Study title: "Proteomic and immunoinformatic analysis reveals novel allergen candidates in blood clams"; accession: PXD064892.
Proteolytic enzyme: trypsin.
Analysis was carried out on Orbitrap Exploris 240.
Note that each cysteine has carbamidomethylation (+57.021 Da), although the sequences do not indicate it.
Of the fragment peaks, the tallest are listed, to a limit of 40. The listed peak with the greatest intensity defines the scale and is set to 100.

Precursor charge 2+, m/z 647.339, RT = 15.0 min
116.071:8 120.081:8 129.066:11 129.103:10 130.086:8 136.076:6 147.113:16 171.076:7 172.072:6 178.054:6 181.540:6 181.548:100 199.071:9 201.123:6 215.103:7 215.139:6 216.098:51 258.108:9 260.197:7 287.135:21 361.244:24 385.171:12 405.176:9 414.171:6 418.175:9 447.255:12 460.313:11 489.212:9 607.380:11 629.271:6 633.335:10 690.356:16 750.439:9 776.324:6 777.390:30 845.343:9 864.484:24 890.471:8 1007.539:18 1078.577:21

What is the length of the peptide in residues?
Its length is 11 residues.

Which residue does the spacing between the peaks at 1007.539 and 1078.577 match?
The residue mass of alanine (A) is 71.037, which matches the gap of 71.038.

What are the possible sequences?
TNAE[Methyl]NE[Methyl]FVTIK
Confidence in the match: highly likely
Close rivals: nothing close

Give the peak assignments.
147.113 -> y1, 260.197 -> y2, 361.244 -> y3, 460.313 -> y4, 607.380 -> y5, 750.439 -> y6, 864.484 -> y7, 1007.539 -> y8, 1078.577 -> y9, 216.098 -> b2, 287.135 -> b3, 129.103 -> y1-H2O, 130.086 -> y1-NH3, 199.071 -> b2-NH3, 201.123 -> internal-VT, 215.103 -> internal-AE[Methyl], 215.139 -> internal-TI, 258.108 -> internal-E[Methyl]N, 405.176 -> internal-NE[Methyl]F, 120.081 -> F immonium

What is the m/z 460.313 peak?
That's y4 at m/z 460.313, in other words the last 4 residues (VTIK), charge 1+.

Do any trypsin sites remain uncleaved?
There are none.